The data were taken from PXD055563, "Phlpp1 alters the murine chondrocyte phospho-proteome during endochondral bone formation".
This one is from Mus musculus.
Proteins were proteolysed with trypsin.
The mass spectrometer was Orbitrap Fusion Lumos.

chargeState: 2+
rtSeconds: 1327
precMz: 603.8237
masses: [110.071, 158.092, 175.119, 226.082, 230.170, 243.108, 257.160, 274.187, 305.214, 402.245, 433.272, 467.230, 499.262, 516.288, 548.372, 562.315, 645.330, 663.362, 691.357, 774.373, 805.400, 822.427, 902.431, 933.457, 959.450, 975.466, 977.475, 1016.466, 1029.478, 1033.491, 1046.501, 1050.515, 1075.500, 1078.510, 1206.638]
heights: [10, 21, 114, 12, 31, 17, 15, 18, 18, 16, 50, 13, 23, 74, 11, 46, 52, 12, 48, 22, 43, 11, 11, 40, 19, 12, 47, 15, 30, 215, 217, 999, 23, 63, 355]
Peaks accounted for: 158.092: y1-NH3+, 175.119: y1+, 257.160: y2-NH3+, 274.187: y2+, 305.214: intact tag, 402.245: y3+, 433.272: b1+, 499.262: y4-NH3+, 516.288: y4+, 562.315: b2+, 645.330: y5+, 663.362: a3+, 691.357: b3+, 774.373: y6+, 805.400: b4+, 933.457: b5+, 1206.638: p+
Plausible peptides: {"(+304.21)-QEENQVR": "confident"}
PTMs: a TMTpro tag on the N-terminus
Chemical formula: C43[13C]7H84N14[15N]2O18
Error: +0.3 ppm
Share of listed intensity explained: 36%
Neutral mass: 1205.633 Da
Order not shown by the fragments: none